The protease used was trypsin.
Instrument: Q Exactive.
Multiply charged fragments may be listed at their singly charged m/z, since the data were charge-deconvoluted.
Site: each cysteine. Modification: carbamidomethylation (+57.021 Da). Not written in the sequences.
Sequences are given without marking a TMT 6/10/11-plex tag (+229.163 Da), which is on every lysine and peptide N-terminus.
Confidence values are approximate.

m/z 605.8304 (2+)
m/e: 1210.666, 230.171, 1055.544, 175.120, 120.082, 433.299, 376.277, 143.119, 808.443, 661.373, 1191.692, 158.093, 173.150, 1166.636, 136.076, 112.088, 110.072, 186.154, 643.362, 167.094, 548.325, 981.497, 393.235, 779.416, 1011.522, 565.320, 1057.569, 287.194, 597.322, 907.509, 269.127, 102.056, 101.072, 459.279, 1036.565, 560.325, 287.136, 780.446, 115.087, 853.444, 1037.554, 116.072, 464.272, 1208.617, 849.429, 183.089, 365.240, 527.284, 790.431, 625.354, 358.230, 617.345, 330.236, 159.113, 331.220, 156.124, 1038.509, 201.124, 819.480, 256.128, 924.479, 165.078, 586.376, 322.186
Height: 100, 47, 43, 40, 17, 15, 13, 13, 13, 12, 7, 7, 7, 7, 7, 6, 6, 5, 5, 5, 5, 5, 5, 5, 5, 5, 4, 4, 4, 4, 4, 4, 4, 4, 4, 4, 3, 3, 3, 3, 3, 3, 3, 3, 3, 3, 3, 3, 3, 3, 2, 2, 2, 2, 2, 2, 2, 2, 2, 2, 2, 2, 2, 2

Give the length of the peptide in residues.
It contains 9 residues.

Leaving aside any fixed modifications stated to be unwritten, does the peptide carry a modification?
Nope.

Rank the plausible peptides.
GATTTFVER
Reliability: 0.90

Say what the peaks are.
* 102.056 = imm(E)
* 112.088 = imm(R-NH3)
* 120.082 = imm(F)
* 158.093 = y1-NH3
* 175.120 = y1
* 230.171 = intact tag
* 287.136 = y2-NH3
* 287.194 = b1
* 330.236 = a2
* 358.230 = b2
* 459.279 = b3
* 560.325 = b4
* 597.322 = prec-NH3(2+)
* 643.362 = b5-H2O
* 661.373 = b5
* 780.446 = a6
* 790.431 = b6-H2O
* 808.443 = b6
* 853.444 = y7
* 907.509 = b7
* 924.479 = y8
* 1036.565 = b8
* 1210.666 = prec